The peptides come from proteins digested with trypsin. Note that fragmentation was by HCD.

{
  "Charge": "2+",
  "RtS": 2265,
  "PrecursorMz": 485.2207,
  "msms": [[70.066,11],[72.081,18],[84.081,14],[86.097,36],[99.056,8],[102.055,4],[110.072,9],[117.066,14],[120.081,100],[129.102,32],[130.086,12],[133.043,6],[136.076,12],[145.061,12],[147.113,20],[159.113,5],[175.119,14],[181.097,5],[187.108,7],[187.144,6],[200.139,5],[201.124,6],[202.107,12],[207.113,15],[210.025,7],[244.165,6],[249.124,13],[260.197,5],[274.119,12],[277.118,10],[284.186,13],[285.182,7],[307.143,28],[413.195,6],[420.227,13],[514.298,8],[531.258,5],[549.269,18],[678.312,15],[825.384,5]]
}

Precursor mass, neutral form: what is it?
With 1.00728 as the proton mass, (m/z − 1.00728) × 2 = 968.427 Da.

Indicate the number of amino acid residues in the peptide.
8 residues long.

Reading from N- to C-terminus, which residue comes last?
Lysine, written K.

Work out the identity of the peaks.
84.081 -> Imm-K-NH3, 86.097 -> Imm-L/I, 102.055 -> Imm-E, 117.066 -> a2, 120.081 -> Imm-F, 129.102 -> y1-H2O, 130.086 -> y1-NH3, 133.043 -> Imm-C(cam), 145.061 -> b2, 147.113 -> y1, 249.124 -> internal-FE-CO, 274.119 -> b3-H2O, 277.118 -> internal-FE, 307.143 -> y2, 413.195 -> y6^2, 420.227 -> y3, 531.258 -> y4-H2O, 549.269 -> y4, 678.312 -> y5, 825.384 -> y6

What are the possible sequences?
GSFEELC[+57.0215]K (prob. 99%)

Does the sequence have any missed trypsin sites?
There are none.

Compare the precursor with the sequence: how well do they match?
The calculated value is m/z 485.2209, and the resulting error is -0.5 ppm.

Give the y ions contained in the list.
y1, y2, y3, y4, y5 and y6.